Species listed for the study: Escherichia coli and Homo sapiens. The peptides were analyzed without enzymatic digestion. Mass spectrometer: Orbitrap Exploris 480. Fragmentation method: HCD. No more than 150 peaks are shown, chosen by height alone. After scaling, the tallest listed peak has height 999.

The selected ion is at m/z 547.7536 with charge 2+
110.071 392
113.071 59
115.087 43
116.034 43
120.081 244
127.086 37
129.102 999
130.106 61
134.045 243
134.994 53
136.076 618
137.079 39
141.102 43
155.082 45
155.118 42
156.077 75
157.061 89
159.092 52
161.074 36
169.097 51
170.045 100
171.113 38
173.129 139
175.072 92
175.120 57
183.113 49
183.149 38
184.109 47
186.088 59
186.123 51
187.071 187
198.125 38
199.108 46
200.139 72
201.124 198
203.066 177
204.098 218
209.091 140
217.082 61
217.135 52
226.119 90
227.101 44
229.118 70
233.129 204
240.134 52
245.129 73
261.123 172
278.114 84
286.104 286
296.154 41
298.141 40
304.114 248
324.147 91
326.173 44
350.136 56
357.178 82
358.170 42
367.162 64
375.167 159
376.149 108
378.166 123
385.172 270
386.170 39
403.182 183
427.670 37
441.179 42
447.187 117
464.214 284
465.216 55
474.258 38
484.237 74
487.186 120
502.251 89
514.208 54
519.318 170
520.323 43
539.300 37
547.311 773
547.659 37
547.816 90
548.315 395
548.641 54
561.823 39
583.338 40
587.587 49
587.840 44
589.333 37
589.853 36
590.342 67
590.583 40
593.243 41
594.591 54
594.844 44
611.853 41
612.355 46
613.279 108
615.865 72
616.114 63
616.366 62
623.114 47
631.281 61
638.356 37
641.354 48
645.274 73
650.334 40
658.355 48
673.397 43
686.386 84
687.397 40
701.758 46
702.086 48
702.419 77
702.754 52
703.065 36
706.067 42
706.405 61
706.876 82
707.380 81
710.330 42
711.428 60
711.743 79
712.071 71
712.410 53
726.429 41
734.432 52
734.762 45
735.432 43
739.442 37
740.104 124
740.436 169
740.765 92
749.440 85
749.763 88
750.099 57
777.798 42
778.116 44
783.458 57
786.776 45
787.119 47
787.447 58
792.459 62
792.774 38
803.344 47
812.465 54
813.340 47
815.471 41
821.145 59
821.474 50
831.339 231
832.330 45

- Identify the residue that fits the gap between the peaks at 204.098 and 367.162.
  It works out to 163.064, which fits tyrosine (Y) (residue mass 163.063).

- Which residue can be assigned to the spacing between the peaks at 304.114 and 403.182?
  The gap comes to 99.068. The residue that fits is valine (V), residue mass 99.068.

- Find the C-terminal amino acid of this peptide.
  Alanine, written A.

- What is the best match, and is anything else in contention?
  {"SDTVVEPYNA": "99%"}

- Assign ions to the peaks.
  136.08  immonium Y
137.08  immonium Y iso1
175.07  a2
186.09  y2-18
187.07  y2-17
203.07  b2
204.10  y2
286.10  b3-18
304.11  b3
326.17  internal-VEP
350.14  y3-17
367.16  y3
375.17  internal-PYN
385.17  b4-18
403.18  b4
447.19  y4-17
464.21  y4
465.22  y4 iso1
474.26  a5
484.24  b5-18
502.25  b5
613.28  b6-18
710.33  b7-18

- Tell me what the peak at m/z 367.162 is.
  The peak at m/z 367.162 is assigned to y3, which represents the last 3 residues (YNA), charge 1+.

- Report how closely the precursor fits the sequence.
  Error -0.1 ppm vs. calculated m/z 547.7537.

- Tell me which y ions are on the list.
  y2, y3 and y4.

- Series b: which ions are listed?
  b2, b3, b4 and b5.